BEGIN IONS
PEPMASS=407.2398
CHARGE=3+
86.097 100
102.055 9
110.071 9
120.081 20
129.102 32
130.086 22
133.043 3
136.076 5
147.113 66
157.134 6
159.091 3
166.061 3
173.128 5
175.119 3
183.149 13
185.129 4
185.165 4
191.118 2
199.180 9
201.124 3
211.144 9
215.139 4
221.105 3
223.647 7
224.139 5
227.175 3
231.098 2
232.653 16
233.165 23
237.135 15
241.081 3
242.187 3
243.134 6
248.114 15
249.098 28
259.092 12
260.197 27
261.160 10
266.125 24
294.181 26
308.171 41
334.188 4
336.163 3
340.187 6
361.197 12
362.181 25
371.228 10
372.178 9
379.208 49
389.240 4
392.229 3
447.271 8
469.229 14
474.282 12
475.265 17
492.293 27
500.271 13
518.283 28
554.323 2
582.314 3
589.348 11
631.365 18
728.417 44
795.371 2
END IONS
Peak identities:
147.11 → y1 +K
260.20 → y2 +I
389.24 → y3 +E
518.28 → y4 +E
631.37 → y5 +L
728.42 → y6 +P
266.13 → b2 +QH
379.21 → b3 +I
492.29 → b4 +I
589.35 → b5 +P
129.10 → y1-H2O
130.09 → y1-NH3
242.19 → y2-H2O
371.23 → y3-H2O
500.27 → y4-H2O
248.11 → b2-H2O
249.10 → b2-NH3
361.20 → b3-H2O
362.18 → b3-NH3
474.28 → b4-H2O
475.27 → b4-NH3
183.15 → internal IP-CO
199.18 → internal II-CO
211.14 → internal IP
215.14 → internal LE-CO
227.18 → internal II
231.10 → internal EE-CO
241.08 → internal EE-H2O
243.13 → internal LE
259.09 → internal EE
340.19 → internal PLE
372.18 → internal LEE
469.23 → internal PLEE
582.31 → internal PLEEI
86.10 → Imm-L/I
102.06 → Imm-E
110.07 → Imm-H
What it could be:
* QHIIPLEEIK: 0.99
Modifications: none
Molecular formula: C56H94N14O16
Theoretical neutral mass: 1218.6972 Da
Share of listed intensity explained: 75%
Bond coverage: 8 of 9
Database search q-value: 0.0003
Source protein: Pleckstrin homology domain-containing family F member 2 (NEMVEDRAFT_v1g229912, A7SCW3)
Residues: 79-88
Order not fixed by the main ion series: Q1-H2

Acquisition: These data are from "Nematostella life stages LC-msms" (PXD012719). Species of origin: Nematostella vectensis. Enzyme: trypsin. The instrument used was Q Exactive. These are deconvoluted peaks, so an ion of higher charge, the precursor included, can appear at its 1+ m/z.